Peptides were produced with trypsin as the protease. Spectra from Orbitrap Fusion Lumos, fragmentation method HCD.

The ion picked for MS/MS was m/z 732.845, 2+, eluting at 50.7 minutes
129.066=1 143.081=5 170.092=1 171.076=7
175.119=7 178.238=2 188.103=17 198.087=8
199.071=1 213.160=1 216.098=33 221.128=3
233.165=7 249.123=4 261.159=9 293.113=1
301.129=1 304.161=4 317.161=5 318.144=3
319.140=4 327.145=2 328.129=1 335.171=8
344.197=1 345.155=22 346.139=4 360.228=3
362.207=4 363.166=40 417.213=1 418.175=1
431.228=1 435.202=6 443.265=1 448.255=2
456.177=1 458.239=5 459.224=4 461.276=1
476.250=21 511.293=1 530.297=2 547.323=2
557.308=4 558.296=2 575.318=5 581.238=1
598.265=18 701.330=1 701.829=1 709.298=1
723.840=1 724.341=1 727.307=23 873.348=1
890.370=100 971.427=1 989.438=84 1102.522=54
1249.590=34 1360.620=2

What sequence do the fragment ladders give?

Precursor neutral mass is 1463.675 Da (m/z 732.845, charge state 2+).

With water plus a proton (19.018) as the starting point, the y ladder from the C-terminus reads:
y1 175.119: +156.101 = R
y2 304.161: +129.042 = E
y3 435.202: +131.041 = M
y4 598.265: +163.063 = Y
y5 727.307: +129.042 = E
y6 890.370: +163.063 = Y
y7 989.438: +99.068 = V
y8 1102.522: +113.084 = L/I
y9 1249.590: +147.068 = F
Last y ion to whole peptide (MH+): 215.09 = a gap that may be N + T, or Q + S (this step gives no order)

b series (read from the N-terminus; start 1.007, a proton):
b2 216.098: +215.091 = a gap that may be N + T, or Q + S (this step gives no order)
b3 363.166: +147.068 = F
b4 476.250: +113.084 = L/I
b5 575.318: +99.068 = V

What the steps support is [215.091]FLVYEYMER; they leave the rest open. Any L could be I.

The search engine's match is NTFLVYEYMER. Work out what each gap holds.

215.091 = NT (calculated 215.091)
The peptide's calculated mass is 1463.676 Da.

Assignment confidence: high
Fragment assignments: 175.12 is y1 | 188.10 is a2 | 198.09 is b2-H2O | 199.07 is b2-NH3 | 213.16 is int. LV | 216.10 is b2 | 221.13 is int. TF-CO | 233.17 is int. FL-CO | 249.12 is int. TF | 261.16 is int. FL | 293.11 is int. YE | 304.16 is y2 | 335.17 is a3 | 344.20 is int. TFL-H2O | 345.16 is b3-H2O | 346.14 is b3-NH3 | 360.23 is int. FLV | 362.21 is int. TFL | 363.17 is b3 | 418.18 is y3-NH3 | 435.20 is y3 | 448.26 is a4 | 456.18 is int. YEY | 458.24 is b4-H2O | 459.22 is b4-NH3 | 461.28 is int. TFLV | 476.25 is b4 | 547.32 is a5 | 557.31 is b5-H2O | 558.30 is b5-NH3 | 575.32 is b5 | 581.24 is y4-NH3 | 598.27 is y4 | 709.30 is y5-H2O | 723.84 is p-H2O 2+ | 724.34 is p-H2O 2+ 13C | 727.31 is y5 | 873.35 is y6-NH3 | 890.37 is y6 | 971.43 is y7-H2O | 989.44 is y7 | 1102.52 is y8 | 1249.59 is y9